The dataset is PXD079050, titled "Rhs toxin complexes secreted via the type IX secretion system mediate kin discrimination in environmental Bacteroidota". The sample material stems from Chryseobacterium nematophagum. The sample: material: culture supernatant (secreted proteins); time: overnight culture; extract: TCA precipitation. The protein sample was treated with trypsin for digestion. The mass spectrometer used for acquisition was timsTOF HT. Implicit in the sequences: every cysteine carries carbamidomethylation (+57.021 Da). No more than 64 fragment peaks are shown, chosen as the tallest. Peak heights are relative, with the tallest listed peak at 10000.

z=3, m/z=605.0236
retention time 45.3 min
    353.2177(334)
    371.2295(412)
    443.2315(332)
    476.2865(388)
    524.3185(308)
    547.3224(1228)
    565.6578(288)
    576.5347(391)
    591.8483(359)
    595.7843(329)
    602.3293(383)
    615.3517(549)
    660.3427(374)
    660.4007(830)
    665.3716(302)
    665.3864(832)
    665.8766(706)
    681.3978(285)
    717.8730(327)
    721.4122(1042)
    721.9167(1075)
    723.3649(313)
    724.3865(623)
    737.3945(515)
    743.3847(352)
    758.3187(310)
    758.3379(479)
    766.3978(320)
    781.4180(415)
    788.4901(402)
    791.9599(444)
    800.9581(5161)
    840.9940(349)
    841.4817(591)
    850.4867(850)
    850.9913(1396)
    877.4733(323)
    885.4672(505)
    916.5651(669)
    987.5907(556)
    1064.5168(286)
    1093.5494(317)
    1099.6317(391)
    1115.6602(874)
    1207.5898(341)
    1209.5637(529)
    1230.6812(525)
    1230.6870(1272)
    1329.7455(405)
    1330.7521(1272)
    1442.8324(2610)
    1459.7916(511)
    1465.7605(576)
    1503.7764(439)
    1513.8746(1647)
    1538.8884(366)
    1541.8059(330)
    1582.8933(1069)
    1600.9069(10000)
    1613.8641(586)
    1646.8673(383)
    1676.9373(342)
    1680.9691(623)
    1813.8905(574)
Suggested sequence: IVSALVDQAQKLALTSR, probability 0.99
Elemental formula: C79H141N23O25; Calculated mass: 1812.0469 Da; Precursor error: +1.1 ppm; Intensity explained: 61%; Cleavages seen: 13 of 16; Source protein: ornithine aminotransferase (rocD, A0A3M7TM28); Species: Chryseobacterium nematophagum; Order taken from the database: L14-R17
Ion assignments:
* 353.2177 = b4-H2O
* 371.2295 = b4
* 476.2865 = y4
* 547.3224 = y5
* 660.4007 = y6
* 665.3716 = y12++
* 721.9167 = y13++
* 788.4901 = y7
* 791.9599 = y15-H2O++
* 800.9581 = y15++
* 841.4817 = y16-H2O++
* 850.4867 = y16++
* 850.9913 = y16++ isotope
* 916.5651 = y8
* 987.5907 = y9
* 1115.6602 = y10
* 1230.6812 = y11
* 1329.7455 = y12
* 1442.8324 = y13
* 1513.8746 = y14
* 1582.8933 = y15-H2O
* 1600.9069 = y15